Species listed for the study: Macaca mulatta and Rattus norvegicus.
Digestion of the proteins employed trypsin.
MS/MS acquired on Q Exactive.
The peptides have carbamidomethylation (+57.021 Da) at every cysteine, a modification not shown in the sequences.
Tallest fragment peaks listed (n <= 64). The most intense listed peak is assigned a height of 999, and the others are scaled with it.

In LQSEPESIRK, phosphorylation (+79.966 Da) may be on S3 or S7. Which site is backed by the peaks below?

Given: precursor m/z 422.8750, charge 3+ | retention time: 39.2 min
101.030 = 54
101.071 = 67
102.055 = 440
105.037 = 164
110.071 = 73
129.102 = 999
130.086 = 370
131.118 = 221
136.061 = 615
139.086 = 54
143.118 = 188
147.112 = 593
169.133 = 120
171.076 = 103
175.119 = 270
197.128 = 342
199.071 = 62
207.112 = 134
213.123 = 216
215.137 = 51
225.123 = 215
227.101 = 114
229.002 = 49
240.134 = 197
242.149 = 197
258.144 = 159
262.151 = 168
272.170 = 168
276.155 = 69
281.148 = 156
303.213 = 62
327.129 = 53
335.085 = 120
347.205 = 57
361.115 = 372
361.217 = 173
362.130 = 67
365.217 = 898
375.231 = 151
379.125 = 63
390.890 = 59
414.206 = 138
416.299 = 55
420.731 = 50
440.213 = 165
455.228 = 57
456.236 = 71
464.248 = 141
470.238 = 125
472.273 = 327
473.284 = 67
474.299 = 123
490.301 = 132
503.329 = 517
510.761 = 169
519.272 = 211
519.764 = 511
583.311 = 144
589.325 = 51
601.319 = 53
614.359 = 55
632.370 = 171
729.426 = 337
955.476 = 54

S3 is the site: LQS(ph)EPESIRK. A modification at S3 accounts for y6(2+) at 365.217, y4 at 503.329 and y6 at 729.426, whereas one at S7 does not.

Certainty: 0.99
Annotated peaks: 147.112: y1, 303.213: y2, 416.299: y3, 503.329: y4, 632.370: y5, 729.426: y6, 365.217: y6(2+), 242.149: b2, 129.102: y1-18, 130.086: y1-17, 614.359: y5-18, 420.731: y7-18(2+), 464.248: y8-98(2+), 225.123: b2-17, 440.213: b4-98, 101.071: Q immonium, 102.055: E immonium